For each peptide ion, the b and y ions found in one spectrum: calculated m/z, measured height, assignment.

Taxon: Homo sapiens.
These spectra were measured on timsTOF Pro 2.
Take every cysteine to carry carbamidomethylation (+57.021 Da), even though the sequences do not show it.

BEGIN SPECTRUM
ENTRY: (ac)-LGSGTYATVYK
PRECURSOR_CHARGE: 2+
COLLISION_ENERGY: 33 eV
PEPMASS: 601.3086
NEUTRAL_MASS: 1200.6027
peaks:
510.29 <1000>[y4] 581.33 <922>[y5] 357.18 <688>[b4] 300.16 <571>[b3]
892.44 <559>[b9] 310.18 <468>[y2] 845.44 <442>[y7] 744.39 <273>[y6]
902.46 <130>[y8]
END SPECTRUM

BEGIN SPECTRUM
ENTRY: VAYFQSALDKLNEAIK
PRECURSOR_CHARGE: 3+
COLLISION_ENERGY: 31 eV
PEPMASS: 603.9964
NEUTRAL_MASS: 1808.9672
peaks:
665.37 <1000>[y12²⁺] 334.18 <939>[b3] 522.31 <909>[y9²⁺] 460.28 <818>[y4]
855.96 <697>[y15²⁺] 820.44 <616>[y14²⁺] 880.46 <576>[b8] 465.77 <556>[y8²⁺]
557.83 <545>[y10²⁺] 574.32 <374>[y5] 930.53 <354>[y8] 696.34 <333>[b6]
1201.68 <323>[y11] 260.20 <273>[y2] 687.40 <252>[y6] 1043.61 <242>[y9]
815.50 <131>[y7] 601.34 <111>[y11²⁺] 331.23 <101>[y3] 738.91 <101>[y13²⁺]
1114.65 <101>[y10] 1329.74 <101>[y12]
END SPECTRUM

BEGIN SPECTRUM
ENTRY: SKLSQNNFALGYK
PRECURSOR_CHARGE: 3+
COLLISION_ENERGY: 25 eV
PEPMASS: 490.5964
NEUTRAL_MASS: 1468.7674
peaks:
480.28 <1000>[y4] 580.81 <677>[b11²⁺] 367.20 <613>[y3] 551.32 <490>[y5]
416.25 <452>[b4] 460.24 <374>[b8²⁺] 329.22 <310>[b3] 658.35 <310>[b6]
544.31 <303>[b5] 698.39 <174>[y6] 772.39 <65>[b7]
END SPECTRUM

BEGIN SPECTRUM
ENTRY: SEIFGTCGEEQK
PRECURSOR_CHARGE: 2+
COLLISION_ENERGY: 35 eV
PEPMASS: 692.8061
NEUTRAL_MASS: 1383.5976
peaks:
750.31 <1000>[y6] 908.38 <656>[y8] 534.26 <586>[b5] 1055.45 <516>[y9]
851.36 <458>[y7] 330.17 <338>[b3] 404.21 <280>[y3] 590.28 <280>[y5]
533.26 <268>[y4] 1168.53 <248>[y10] 217.08 <223>[b2] 275.17 <146>[y2]
852.36 <83>[b8] 795.33 <64>[b7]
END SPECTRUM

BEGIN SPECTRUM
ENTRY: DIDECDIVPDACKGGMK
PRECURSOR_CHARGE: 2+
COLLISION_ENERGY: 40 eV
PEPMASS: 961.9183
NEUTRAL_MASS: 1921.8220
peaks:
473.19 <1000>[b4] 963.44 <670>[y9] 1175.59 <577>[y11] 229.12 <454>[b2]
1450.65 <402>[y13] 861.33 <381>[b7] 866.39 <361>[y8] 960.40 <299>[b8]
344.15 <289>[b3] 392.20 <247>[y4] 1062.51 <237>[y10] 633.22 <217>[b5]
748.25 <134>[b6] 680.32 <113>[y6]
END SPECTRUM

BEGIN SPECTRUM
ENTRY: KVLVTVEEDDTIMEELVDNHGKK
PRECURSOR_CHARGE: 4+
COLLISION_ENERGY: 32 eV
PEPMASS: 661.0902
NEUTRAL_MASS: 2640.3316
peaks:
1101.52 <1000>[y19²⁺] 936.94 <866>[y16²⁺] 440.32 <841>[b4] 706.86 <768>[y12²⁺]
520.28 <671>[y9²⁺] 583.33 <646>[y5] 872.41 <598>[y15²⁺] 469.29 <488>[y4]
1168.60 <427>[y10] 650.32 <317>[y11²⁺] 698.36 <317>[y6] 1229.63 <281>[b11]
1039.55 <268>[y9] 640.44 <256>[b6] 757.39 <244>[y13²⁺] 1299.64 <134>[y11]
541.37 <122>[b5] 797.43 <122>[y7]
END SPECTRUM

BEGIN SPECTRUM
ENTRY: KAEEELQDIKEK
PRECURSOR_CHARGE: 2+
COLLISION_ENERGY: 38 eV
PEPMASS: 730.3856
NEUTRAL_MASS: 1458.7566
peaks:
1056.52 <1000>[b9] 404.25 <889>[y3] 587.27 <722>[b5] 517.33 <704>[y4]
1002.55 <574>[y8] 632.36 <500>[y5] 1260.63 <389>[y10] 943.44 <222>[b8]
1313.66 <204>[b11] 1331.67 <204>[y11] 700.35 <185>[b6] 873.50 <185>[y7]
1131.59 <185>[y9]
END SPECTRUM

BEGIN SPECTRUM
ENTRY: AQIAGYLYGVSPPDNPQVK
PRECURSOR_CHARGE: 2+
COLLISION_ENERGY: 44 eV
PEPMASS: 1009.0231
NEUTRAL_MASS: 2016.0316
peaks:
585.34 <1000>[y5] 880.46 <972>[b8] 981.50 <889>[y9] 441.25 <819>[b5]
1300.65 <778>[y12] 894.47 <764>[y8] 700.36 <750>[y6] 717.39 <750>[b7]
604.31 <708>[b6] 313.19 <625>[b3] 1080.57 <514>[y10] 1576.80 <458>[y14]
471.29 <431>[y4] 937.48 <417>[b9] 1123.58 <375>[b11] 797.42 <333>[y7]
1137.59 <306>[y11] 1413.74 <292>[y13] 1546.75 <278>[b15] 1036.55 <194>[b10]
384.22 <167>[b4]
END SPECTRUM

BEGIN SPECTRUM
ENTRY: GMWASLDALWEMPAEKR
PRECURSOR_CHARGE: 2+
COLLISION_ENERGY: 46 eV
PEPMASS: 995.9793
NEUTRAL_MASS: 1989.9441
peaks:
375.15 <1000>[b3] 600.35 <939>[y5] 860.43 <908>[y7] 533.22 <653>[b5]
1046.51 <592>[y8] 432.26 <531>[y3] 1230.63 <469>[y10] 832.37 <377>[b8]
1616.81 <367>[y14] 1688.74 <296>[b15] 731.39 <245>[y6] 1260.57 <245>[b11]
1545.77 <245>[y13] 1131.53 <235>[b10] 945.45 <224>[b9] 1159.59 <224>[y9]
1345.66 <214>[y11] 761.33 <133>[b7] 303.21 <112>[y2] 646.30 <112>[b6]
1391.61 <112>[b12] 1458.74 <112>[y12] 446.19 <102>[b4]
END SPECTRUM

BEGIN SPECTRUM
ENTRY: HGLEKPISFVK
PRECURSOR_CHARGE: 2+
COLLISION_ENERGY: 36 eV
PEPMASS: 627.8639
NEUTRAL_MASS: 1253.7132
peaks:
437.21 <1000>[b4] 690.42 <931>[y6] 308.17 <793>[b3] 1009.55 <759>[b9]
1117.66 <689>[y10] 480.28 <621>[y4] 393.25 <500>[y3] 565.31 <431>[b5]
246.18 <379>[y2] 947.56 <379>[y8] 818.51 <172>[y7] 862.48 <172>[b8]
END SPECTRUM

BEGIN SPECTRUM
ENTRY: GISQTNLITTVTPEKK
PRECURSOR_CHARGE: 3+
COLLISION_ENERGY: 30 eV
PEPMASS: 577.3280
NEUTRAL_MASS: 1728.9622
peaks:
602.35 <1000>[y5] 928.51 <927>[b9] 1016.60 <890>[y9] 1344.77 <841>[y12]
301.68 <805>[y5²⁺] 622.37 <695>[y11²⁺] 601.29 <646>[b6] 275.21 <634>[y2]
903.51 <634>[y8] 701.42 <585>[y6] 714.38 <524>[b7] 501.30 <476>[y4]
780.44 <463>[y14²⁺] 386.20 <451>[b4] 565.34 <366>[y10²⁺] 672.89 <305>[y12²⁺]
792.44 <305>[b15²⁺] 1243.73 <268>[y11] 802.47 <134>[y7] 1129.68 <134>[y10]
END SPECTRUM

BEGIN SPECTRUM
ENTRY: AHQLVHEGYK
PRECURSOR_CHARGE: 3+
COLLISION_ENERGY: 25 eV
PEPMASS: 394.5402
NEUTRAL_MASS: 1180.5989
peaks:
549.31 <1000>[b5] 633.30 <977>[y5] 367.20 <941>[y3] 209.10 <847>[b2]
337.16 <847>[b3] 366.69 <588>[y6²⁺] 973.51 <541>[y8] 423.23 <529>[y7²⁺]
450.25 <506>[b4] 845.45 <494>[y7] 686.37 <306>[b6] 732.37 <129>[y6]
496.24 <118>[y4] 872.44 <118>[b8]
END SPECTRUM